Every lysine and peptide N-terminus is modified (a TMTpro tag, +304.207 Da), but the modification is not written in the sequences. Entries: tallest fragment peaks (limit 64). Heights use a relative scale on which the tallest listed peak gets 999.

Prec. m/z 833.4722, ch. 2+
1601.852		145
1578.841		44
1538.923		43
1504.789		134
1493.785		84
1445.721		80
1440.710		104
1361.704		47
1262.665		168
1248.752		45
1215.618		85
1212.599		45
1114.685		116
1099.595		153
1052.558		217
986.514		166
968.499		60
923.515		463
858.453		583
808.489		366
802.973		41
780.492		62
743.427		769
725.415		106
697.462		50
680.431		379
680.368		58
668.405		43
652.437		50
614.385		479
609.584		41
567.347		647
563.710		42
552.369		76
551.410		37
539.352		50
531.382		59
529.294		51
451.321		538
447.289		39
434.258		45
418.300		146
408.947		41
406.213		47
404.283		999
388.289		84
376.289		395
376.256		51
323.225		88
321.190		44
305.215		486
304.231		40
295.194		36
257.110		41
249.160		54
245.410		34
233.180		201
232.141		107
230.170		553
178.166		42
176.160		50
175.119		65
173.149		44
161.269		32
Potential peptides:
* VYLQN(+0.98)EYK, probability 99%
Modified residues: deamidation on N5 | Theoretical neutral mass: 1664.9271 Da | Backbone bonds with an ion: 7 of 7 | Protein's organism: Mus musculus
Labelled peaks: 305.22 (cleaved tag); 376.29 (a(1)); 404.28 (b(1)); 451.32 (y(1)); 539.35 (a(2)); 567.35 (b(2)); 614.39 (y(2)); 652.44 (a(3)); 680.43 (b(3)); 725.42 (y(3)-H2O); 743.43 (y(3)); 780.49 (a(4)); 808.49 (b(4)); 858.45 (y(4)); 923.52 (b(5)); 968.50 (y(5)-H2O); 986.51 (y(5)); 1052.56 (b(6)); 1099.60 (y(6)); 1215.62 (b(7)); 1262.67 (y(7))

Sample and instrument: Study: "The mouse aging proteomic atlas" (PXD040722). Sample origin: Mus musculus. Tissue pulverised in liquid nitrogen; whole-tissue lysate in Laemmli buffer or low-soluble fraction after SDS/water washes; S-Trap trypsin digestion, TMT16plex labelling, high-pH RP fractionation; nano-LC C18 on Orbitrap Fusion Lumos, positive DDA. The protein sample was treated with trypsin for digestion. Measurements were performed with Orbitrap Fusion Lumos as the instrument.